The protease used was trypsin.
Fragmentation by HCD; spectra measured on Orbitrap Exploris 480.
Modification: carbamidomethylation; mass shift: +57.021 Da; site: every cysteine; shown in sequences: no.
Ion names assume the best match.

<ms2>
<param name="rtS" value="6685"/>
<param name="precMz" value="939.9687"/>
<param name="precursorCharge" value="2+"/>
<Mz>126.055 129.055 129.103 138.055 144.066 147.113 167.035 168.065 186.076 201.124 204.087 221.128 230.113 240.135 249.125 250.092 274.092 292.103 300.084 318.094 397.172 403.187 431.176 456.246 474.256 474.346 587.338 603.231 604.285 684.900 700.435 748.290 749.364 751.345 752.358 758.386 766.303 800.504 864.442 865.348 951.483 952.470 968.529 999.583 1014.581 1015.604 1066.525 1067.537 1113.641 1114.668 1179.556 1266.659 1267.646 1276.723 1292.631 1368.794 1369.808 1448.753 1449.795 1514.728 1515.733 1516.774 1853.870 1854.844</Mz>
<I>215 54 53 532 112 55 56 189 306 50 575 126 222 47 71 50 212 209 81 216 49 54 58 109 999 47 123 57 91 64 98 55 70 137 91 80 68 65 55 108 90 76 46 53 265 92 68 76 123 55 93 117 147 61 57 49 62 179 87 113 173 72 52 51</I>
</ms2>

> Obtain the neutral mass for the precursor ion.
Neutral mass: 1877.923 Da; formula: (m/z − 1.00728) × 2.

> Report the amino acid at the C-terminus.
That is lysine (K).

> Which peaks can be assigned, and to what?
* 474.256 = y4
* 1014.581 = y9
* 318.094 = b3
* 1448.753 = y13
* 587.338 = y5
* 1113.641 = y10
* 456.246 = y4-H2O
* 865.348 = b8
* 700.435 = y6
* 300.084 = b3-H2O
* 766.303 = b7
* 1276.723 = y11
* 431.176 = b4
* 603.231 = b6
* 748.290 = b7-H2O
* 147.113 = y1
* 129.103 = y1-H2O

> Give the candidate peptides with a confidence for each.
N[Deamidated]SDLGDYVSQVLIPTEK (very strong)

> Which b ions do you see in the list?
b3, b4, b6, b7 and b8.